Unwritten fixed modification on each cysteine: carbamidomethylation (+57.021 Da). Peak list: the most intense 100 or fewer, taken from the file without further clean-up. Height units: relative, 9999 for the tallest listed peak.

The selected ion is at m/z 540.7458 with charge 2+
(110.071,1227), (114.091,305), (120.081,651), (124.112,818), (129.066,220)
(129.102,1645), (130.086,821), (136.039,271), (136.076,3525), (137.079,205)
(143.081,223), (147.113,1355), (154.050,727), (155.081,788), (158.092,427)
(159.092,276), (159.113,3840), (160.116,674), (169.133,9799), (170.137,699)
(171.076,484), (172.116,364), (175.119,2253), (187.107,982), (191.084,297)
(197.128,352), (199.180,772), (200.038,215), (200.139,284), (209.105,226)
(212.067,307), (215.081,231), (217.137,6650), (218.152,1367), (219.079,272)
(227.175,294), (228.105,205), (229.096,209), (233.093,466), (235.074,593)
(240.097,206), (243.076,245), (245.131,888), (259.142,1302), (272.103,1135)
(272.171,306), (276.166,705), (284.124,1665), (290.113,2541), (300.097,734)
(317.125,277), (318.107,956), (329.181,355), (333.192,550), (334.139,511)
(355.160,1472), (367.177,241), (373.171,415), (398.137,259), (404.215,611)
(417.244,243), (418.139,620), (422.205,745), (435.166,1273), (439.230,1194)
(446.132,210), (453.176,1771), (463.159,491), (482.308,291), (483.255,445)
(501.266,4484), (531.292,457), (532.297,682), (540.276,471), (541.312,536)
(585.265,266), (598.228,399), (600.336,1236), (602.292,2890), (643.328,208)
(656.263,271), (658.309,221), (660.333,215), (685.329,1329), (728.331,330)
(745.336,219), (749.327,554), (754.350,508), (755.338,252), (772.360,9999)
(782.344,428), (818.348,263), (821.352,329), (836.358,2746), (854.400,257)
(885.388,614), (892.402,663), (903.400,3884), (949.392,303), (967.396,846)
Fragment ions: 175.119 is y1 +R, 276.166 is y2 +T, 439.230 is y3 +Y, 602.292 is y4 +Y, 749.327 is y5 +M(ox), 836.358 is y6 +S, 967.396 is y7 +M, 245.131 is b2 +IM, 158.092 is y1-NH3, 259.142 is y2-NH3, 422.205 is y3-NH3, 585.265 is y4-NH3, 685.329 is y5-CH4SO, 772.360 is y6-CH4SO, 818.348 is y6-H2O, 903.400 is y7-CH4SO, 949.392 is y7-H2O, 217.137 is a2, 398.137 is internal SM(ox)Y, 136.076 is imm(Y), 137.079 is imm(Y) iso1
Proposed peptide: IMSM(ox)YYTR [confident, 99%]
PTMs: oxidation on M4
Mass error: -0.9 ppm
Intensity explained: 40%
Bond coverage: 7 of 7
Order not shown by the fragments: none

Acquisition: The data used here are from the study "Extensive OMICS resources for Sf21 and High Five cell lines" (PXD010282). Organisms in this study: Spodoptera frugiperda and Trichoplusia ni. Digestion of the proteins employed trypsin. The peak lists were processed by MaxQuant, which moves fragments of known charge to their 1+ m/z.